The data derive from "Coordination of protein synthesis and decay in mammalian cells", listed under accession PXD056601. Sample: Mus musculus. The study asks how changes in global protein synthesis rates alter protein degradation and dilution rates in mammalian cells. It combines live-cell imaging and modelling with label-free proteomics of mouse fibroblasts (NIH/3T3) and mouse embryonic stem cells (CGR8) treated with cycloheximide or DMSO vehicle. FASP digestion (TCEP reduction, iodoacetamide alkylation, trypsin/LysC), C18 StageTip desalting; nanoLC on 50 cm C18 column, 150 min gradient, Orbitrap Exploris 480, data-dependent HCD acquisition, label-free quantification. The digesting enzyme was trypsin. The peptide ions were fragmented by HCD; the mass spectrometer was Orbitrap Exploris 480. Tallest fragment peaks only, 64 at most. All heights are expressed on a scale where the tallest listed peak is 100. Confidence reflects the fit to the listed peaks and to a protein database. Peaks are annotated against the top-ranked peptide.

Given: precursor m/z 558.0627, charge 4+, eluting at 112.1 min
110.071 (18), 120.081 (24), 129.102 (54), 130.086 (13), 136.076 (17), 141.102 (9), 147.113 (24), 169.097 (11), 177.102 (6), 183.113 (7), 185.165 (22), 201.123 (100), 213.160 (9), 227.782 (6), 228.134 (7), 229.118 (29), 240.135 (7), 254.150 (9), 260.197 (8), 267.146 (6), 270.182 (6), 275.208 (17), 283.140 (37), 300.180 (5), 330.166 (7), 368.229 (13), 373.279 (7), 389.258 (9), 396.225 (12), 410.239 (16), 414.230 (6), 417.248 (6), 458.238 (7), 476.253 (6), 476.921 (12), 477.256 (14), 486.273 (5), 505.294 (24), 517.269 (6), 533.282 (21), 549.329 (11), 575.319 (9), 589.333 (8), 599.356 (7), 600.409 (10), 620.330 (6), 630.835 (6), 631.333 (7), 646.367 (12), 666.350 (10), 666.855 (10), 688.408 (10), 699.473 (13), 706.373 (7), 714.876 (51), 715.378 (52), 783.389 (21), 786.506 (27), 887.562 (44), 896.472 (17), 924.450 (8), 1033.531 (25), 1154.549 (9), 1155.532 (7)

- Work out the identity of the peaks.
  147.113 (y1 +K) | 275.208 (y2 +K) | 505.294 (y4 +TE) | 620.330 (y5 +D) | 783.389 (y6 +Y) | 896.472 (y7 +I) | 1033.531 (y8 +H) | 517.269 (y8²⁺) | 630.835 (y10²⁺ +NI) | 666.350 (y11²⁺ +A) | 714.876 (y12²⁺ +P) | 476.921 (y12³⁺) | 213.160 (b2 +LV) | 270.182 (b3 +G) | 417.248 (b4 +F) | 688.408 (b7 +ISA) | 129.102 (y1-H2O) | 130.086 (y1-NH3) | 599.356 (b6-H2O) | 185.165 (a2) | 389.258 (a4) | 283.140 (int(PAN)) | 396.225 (int(IPAN)) | 533.282 (int(PANIH)) | 646.367 (int(PANIHI)) | 110.071 (immonium H) | 120.081 (immonium F) | 136.076 (immonium Y) | 477.256 (y12³⁺ iso1) | 631.333 (y10²⁺ iso1) | 666.855 (y11²⁺ iso1) | 715.378 (y12²⁺ iso1)

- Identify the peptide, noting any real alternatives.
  {"LVGFISAIPANIHIYDTEKK": 0.99}

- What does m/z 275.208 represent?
  The ion y2 accounts for m/z 275.208: the last 2 residues (KK), charge 1+.

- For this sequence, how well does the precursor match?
  Theoretical m/z = 558.0624, thus error = +0.5 ppm.

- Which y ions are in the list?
  y1, y2, y4, y5, y6, y7, y8, y10, y11 and y12.

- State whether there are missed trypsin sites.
  It contains 1, located after K19.